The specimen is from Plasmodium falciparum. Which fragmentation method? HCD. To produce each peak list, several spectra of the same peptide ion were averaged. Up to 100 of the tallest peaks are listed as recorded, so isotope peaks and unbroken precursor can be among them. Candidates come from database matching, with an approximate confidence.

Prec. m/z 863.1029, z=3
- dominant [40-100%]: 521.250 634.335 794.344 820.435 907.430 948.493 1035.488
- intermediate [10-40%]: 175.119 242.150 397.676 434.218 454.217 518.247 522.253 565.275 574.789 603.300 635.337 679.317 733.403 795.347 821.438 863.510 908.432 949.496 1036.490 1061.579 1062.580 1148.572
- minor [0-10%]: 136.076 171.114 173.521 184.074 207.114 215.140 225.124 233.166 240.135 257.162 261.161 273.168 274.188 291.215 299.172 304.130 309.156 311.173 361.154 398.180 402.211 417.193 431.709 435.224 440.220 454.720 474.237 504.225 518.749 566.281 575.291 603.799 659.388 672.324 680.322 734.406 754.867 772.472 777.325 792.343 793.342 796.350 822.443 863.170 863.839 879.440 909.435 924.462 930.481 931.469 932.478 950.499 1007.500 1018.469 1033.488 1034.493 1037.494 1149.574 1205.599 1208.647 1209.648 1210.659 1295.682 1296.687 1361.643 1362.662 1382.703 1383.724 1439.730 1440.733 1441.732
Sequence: (itraq4)-QEYNDIQLGSSFLQSVLSC(cam)VR
Conf.: 99%
Mods: an iTRAQ 4-plex tag on the N-terminus and carbamidomethylation on C19; Chemical formula: C109[13C]3H179N30[15N]O37S; Explained intensity: 82%
Fragment ions: 794.344 is b(5), 820.435 is y(7), 1035.488 is b(7), 907.430 is b(6), 948.493 is y(8), 634.335 is y(5), 521.250 is y(4), 795.347 is b(5) M+1, 1061.579 is y(9), 1036.490 is b(7) M+1, 949.496 is y(8) M+1, 908.432 is b(6) M+1, 733.403 is y(6), 821.438 is y(7) M+1, 175.119 is y(1), 1062.580 is y(9) M+1, 434.218 is y(3), 679.317 is b(4), 242.150 is int. IQ, 635.337 is y(5) M+1, 1148.572 is b(8), 565.275 is b(3), 522.253 is y(4) M+1, 1208.647 is y(10), 1439.730 is y(13), 734.406 is y(6) M+1, 402.211 is b(2), 931.469 is y(8)-NH3, 1209.648 is y(10) M+1, 274.188 is y(2), 796.350 is b(5) M+2, 1295.682 is y(11), 1149.574 is b(8) M+1, 1440.733 is y(13) M+1, 299.172 is int. QLG, 1382.703 is y(12), 950.499 is y(8) M+2, 1037.494 is b(7) M+2, 1361.643 is b(11)-H2O, 680.322 is b(4) M+1, 822.443 is y(7) M+2, 136.076 is immonium Y, 1362.662 is b(11)-H2O M+1, 309.156 is y(5)-NH3++, 930.481 is y(8)-H2O, 909.435 is b(6) M+2, 261.161 is int. FL, 1018.469 is b(7)-NH3, 361.154 is int. LSC(cam), 566.281 is b(3) M+1, 1205.599 is b(9), 1296.687 is y(11) M+1, 504.225 is y(4)-NH3, 932.478 is y(8)-NH3 M+1, 1210.659 is y(10) M+2, 171.114 is int. LG, 233.166 is int. FL-CO, 879.440 is a(6), 257.162 is y(2)-NH3, 777.325 is b(5)-NH3, 273.168 is b(1), 1383.724 is y(12) M+1, 1007.500 is a(7), 417.193 is y(3)-NH3, 1441.732 is y(13) M+2, 435.224 is int. SSFL